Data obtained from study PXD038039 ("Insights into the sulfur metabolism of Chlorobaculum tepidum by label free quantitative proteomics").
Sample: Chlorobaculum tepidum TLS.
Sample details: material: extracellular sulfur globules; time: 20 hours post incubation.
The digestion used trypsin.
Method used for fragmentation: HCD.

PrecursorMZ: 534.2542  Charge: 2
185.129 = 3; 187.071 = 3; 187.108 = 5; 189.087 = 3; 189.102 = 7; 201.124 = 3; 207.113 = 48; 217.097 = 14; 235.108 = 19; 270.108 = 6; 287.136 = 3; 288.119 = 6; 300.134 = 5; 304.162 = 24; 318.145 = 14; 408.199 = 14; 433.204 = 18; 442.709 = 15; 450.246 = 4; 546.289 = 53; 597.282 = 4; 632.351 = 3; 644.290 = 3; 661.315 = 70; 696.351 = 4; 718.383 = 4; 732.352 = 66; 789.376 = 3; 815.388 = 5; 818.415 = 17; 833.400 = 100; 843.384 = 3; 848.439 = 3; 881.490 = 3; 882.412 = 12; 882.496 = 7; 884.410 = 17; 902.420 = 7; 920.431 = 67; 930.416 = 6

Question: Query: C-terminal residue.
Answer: Arginine, written R.

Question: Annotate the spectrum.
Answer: internal AD = 187.071, internal ST = 189.087, a2 = 207.113, b2-H2O = 217.097, b2 = 235.108, internal TAD-H2O = 270.108, y2-NH3 = 287.136, internal TAD = 288.119, y2 = 304.162, b3-H2O = 318.145, y7-H2O++ = 408.199, y3 = 433.204, y4 = 546.289, y5-NH3 = 644.290, y5 = 661.315, y6 = 732.352, y7-H2O = 815.388, y7 = 833.400, y8-H2O = 902.420, y8 = 920.431

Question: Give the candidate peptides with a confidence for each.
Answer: FSTADLEER (firm)